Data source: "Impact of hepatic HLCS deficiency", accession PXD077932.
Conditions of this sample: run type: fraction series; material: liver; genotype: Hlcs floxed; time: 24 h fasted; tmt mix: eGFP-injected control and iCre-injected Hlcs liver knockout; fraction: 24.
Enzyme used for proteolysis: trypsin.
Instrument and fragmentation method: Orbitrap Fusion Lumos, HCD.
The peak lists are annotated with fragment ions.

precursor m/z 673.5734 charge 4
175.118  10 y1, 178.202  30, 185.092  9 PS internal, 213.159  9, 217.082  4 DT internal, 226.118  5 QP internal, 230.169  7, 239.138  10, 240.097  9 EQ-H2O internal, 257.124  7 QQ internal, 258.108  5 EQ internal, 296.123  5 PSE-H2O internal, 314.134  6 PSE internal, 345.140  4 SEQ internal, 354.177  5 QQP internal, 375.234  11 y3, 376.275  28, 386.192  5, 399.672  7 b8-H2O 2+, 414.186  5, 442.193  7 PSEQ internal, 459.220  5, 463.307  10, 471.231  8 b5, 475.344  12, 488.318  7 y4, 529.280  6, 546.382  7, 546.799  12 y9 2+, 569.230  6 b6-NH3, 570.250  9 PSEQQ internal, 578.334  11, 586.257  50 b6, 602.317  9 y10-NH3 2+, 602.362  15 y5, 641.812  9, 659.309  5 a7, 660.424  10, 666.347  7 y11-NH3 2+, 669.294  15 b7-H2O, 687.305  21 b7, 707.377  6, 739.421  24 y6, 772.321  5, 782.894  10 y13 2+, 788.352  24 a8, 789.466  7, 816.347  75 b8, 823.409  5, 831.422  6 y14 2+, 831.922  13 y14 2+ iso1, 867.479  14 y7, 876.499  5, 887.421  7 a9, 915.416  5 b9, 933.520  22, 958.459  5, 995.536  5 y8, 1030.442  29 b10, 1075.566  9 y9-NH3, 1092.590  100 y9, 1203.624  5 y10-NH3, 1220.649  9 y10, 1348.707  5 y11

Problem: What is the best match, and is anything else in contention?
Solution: REGAGDTEVDPSEQQPQQHNLSLR, 0.99

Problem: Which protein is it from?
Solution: Death-inducer obliterator 1 (Dido1, Q8C9B9), residues 37 to 60.